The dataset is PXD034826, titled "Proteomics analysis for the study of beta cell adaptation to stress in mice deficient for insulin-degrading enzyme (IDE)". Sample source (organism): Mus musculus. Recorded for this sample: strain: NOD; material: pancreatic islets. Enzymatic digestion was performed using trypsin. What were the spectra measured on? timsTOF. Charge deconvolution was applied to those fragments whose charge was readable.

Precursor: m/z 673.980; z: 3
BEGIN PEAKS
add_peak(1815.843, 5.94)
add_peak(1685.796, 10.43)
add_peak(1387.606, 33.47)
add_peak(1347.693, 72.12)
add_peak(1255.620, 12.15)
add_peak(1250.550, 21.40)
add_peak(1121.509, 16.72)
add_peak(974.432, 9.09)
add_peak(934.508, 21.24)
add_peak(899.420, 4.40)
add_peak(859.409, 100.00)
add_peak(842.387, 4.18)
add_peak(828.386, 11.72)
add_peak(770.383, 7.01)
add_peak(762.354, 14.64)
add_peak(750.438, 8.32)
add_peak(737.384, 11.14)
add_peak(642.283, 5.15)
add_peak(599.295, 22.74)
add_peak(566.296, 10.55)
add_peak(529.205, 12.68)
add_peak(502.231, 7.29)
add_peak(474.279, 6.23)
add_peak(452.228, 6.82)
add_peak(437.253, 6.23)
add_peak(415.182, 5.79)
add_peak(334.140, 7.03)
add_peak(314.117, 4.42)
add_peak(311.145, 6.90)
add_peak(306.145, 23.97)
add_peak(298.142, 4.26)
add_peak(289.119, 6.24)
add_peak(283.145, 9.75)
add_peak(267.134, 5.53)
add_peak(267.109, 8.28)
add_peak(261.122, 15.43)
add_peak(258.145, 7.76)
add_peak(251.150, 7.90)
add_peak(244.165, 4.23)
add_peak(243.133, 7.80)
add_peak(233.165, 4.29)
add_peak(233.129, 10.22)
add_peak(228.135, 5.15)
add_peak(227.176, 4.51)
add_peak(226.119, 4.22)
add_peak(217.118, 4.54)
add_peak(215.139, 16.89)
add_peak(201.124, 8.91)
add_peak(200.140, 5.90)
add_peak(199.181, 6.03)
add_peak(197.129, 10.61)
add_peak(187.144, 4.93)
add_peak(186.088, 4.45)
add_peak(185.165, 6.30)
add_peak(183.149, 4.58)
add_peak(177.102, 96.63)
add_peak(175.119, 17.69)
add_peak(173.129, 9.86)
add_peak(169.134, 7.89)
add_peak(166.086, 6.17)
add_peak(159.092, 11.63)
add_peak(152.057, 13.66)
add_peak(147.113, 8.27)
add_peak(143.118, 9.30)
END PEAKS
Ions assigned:
  175.119 y(1) +R
  452.228 y(3) +NY
  599.295 y(4) +F
  762.354 y(5) +Y
  859.409 y(6) +P
  974.432 y(7) +D
  1121.509 y(8) +F
  1250.550 y(9) +E
  1387.606 y(10) +H
  1815.843 y(14)
  334.140 b(2) +(+57.02)-FE
  770.383 b(6)
  899.420 b(7) +E
  842.387 y(6)-NH3
  502.231 b(4)-H2O
  177.102 a(1)
  306.145 a(2)
  233.129 PY-CO internal
  251.150 IH internal
  261.122 PY internal
  267.109 HE internal
  437.253 SVIH internal
  529.205 HEFD internal
Best match: (+57.02)-FESVIHEFDPYFNYR
Confidence: likely
Other possibilities: FE(+57.02)SVIHEFDPYFNYR (long shot)
The doubt is over which residue is modified.